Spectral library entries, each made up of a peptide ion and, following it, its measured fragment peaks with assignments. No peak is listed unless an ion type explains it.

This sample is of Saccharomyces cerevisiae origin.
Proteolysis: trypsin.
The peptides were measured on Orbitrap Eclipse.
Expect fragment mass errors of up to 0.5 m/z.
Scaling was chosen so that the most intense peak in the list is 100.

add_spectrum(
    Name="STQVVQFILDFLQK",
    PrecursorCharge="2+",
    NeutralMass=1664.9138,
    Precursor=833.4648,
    mz=[388.2, 512.3, 515.2, 535.1, 625.4, 650.3, 903.5, 1016.7, 1023.6, 1024.4, 1131.7, 1151.7, 1250.6, 1278.8],
    RelativeIntensity=[22, 15, 22, 18, 17, 100, 31, 29, 80, 22, 27, 27, 32, 14],
    ion=["y3 or a4", "y8(2+)", "b5", "y4", "b6-H2O", "y5", "b8", "b9", "y8", "y8 M+1", "b10", "y9", "y10", "b11"]
)
Assignment confidence: firm